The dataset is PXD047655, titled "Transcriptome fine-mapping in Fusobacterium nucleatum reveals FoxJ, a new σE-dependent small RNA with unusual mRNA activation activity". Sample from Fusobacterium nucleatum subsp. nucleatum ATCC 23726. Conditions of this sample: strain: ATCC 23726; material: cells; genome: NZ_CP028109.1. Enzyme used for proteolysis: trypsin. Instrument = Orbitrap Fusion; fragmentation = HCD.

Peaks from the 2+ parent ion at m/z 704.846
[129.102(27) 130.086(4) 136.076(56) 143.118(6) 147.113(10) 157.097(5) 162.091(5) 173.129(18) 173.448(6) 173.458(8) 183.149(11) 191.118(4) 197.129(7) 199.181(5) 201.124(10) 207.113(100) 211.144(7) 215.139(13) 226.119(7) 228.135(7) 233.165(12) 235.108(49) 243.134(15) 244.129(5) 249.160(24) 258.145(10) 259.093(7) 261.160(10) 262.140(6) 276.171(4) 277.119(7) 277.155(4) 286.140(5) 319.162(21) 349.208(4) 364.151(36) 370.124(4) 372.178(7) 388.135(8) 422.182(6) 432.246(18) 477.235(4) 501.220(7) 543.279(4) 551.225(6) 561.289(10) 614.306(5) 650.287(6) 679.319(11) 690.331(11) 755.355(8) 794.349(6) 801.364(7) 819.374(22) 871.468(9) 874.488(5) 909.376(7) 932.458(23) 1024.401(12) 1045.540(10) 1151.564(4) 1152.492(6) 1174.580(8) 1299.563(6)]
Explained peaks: 147.113 y1 +K; 262.140 y2 +D; 319.162 y3 +G; 432.246 y4 +L; 561.289 y5 +E; 690.331 y6 +E; 819.374 y7 +E; 932.458 y8 +I; 1045.540 y9 +I; 1174.580 y10 +E; 235.108 b2 +SF; 364.151 b3 +E; 477.235 b4 +I; 129.102 y1-H2O; 130.086 y1-NH3; 244.129 y2-H2O; 543.279 y5-H2O; 801.364 y7-H2O; 207.113 a2; 215.139 internal-EI-CO; 243.134 internal-EI; 259.093 internal-EE; 277.119 internal-FE; 286.140 internal-LGD; 370.124 internal-EEE-H2O; 372.178 internal-IEE; 388.135 internal-EEE; 501.220 internal-IEEE
Possible identities:
* SFEIIEEELGDK [very high, 99%]
Molecular formula: C62H97N13O24; Calculated mass: 1407.6769 Da; Share of listed intensity explained: 58%; Organism: Fusobacterium nucleatum